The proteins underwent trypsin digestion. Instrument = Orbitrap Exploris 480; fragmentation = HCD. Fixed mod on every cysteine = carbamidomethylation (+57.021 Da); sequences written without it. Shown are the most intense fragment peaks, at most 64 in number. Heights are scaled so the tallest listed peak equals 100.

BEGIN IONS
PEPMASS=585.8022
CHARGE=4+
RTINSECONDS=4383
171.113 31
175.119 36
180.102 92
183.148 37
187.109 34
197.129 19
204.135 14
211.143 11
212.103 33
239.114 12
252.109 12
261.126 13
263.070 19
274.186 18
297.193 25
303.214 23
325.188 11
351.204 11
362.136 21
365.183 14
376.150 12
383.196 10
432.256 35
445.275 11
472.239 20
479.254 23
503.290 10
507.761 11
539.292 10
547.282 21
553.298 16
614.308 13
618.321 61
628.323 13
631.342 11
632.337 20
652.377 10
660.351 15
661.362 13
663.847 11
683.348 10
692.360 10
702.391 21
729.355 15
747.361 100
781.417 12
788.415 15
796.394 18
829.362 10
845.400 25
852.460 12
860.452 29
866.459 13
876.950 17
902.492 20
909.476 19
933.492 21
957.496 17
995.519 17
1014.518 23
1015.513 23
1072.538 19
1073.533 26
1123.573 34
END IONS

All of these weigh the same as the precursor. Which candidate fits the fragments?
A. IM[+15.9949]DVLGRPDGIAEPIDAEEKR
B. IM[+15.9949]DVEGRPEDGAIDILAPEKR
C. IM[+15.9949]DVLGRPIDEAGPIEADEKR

C fits best. Matched b and y ion counts: 13 for A, 6 for B and 18 for C.

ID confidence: confident, 99%
Peak identities:
| m/z | ion |
|---|---|
| 175.119 | y1 |
| 303.214 | y2 |
| 432.256 | y3 |
| 547.282 | y4 |
| 618.321 | y5 |
| 747.361 | y6 |
| 860.452 | y7 |
| 957.496 | y8 |
| 479.254 | y8++ |
| 1014.518 | y9 |
| 507.761 | y9++ |
| 876.950 | y16++ |
| 933.492 | y17++ |
| 261.126 | b2 |
| 376.150 | b3 |
| 628.323 | b11++ |
| 663.847 | b12++ |
| 692.360 | b13++ |
| 729.355 | y6-H2O |
| 365.183 | y6-H2O++ |
| 197.129 | b2-CH4SO |
| 683.348 | b13-H2O++ |
| 788.415 | b15-H2O++ |
| 362.136 | int. M[+15.9949]DV |
| 1015.513 | y9 isotope |